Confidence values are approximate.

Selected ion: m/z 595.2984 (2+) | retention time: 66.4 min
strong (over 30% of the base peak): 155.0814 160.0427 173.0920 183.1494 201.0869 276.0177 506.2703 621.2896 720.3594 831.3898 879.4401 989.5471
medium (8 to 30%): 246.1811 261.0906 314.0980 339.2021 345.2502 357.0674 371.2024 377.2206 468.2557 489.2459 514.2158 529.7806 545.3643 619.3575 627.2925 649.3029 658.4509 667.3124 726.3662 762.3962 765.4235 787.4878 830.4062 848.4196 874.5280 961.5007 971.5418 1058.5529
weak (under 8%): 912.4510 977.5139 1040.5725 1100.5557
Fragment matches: [(339.2021, "int(PLQ)"), (377.2206, "y3"), (506.2703, "y4"), (529.7806, "y9++"), (621.2896, "y5"), (667.3124, "b6-NH3"), (720.3594, "y6"), (830.4062, "y7-H2O"), (831.3898, "y7-NH3"), (848.4196, "y7"), (912.4510, "b8"), (961.5007, "y8"), (1058.5529, "y9")]
ID: MPLQVN(+0.98)EVMK, confident
PTMs: deamidation on N6 | Theoretical neutral mass: 1188.5883 Da | Precursor error: -5.1 ppm | Intensity explained: 29% | Bond coverage: 8 of 9 | Observed mass: 1188.582 Da

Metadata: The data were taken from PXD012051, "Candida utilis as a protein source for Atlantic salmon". The biological material was derived from Salmo salar. Experimental condition: material: blood plasma. Proteolysis: trypsin. Instrument for these spectra: Q Exactive.